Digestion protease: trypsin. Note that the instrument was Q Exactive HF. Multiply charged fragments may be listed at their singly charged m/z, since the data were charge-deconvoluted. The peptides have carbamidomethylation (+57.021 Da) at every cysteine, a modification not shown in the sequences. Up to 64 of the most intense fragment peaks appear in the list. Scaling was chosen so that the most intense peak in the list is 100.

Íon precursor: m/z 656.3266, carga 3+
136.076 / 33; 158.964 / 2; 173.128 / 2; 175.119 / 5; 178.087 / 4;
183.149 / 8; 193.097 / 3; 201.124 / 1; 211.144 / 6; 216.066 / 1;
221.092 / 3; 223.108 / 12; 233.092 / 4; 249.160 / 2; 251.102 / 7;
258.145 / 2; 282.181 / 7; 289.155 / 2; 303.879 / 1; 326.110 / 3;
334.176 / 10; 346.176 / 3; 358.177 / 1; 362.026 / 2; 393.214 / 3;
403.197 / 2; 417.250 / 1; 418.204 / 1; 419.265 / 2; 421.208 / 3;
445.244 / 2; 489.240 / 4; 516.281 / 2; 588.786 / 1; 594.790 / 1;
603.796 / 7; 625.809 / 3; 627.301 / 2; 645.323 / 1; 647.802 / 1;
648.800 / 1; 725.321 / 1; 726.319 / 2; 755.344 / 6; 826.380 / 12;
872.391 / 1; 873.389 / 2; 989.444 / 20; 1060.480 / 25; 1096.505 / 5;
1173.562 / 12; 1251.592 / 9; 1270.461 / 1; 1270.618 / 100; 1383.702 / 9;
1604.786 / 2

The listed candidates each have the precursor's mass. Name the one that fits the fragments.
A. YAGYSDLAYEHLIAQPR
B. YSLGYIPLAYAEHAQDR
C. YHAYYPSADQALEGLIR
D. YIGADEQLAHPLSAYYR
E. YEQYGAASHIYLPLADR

B

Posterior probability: 99%
Identified fragments:
136.076,imm. Y
173.128,int(SL-CO)
175.119,y1
183.149,int(IP-CO)
193.097,int(GY-CO)
201.124,int(SL)
211.144,int(IP)
221.092,int(GY)
223.108,a2
233.092,b2-H2O
251.102,b2
258.145,int(SLG)
282.181,int(PLA)
334.176,int(LGY)
346.176,b3-H2O
393.214,a4
403.197,b4-H2O
418.204,y3
421.208,b4
445.244,int(PLAY)
489.240,y4
516.281,int(PLAYA)
627.301,y11-NH3++
645.323,int(PLAYAE)
755.344,y6
826.380,y7
989.444,y8
1060.480,y9
1173.562,y10
1270.618,y11
1383.702,y12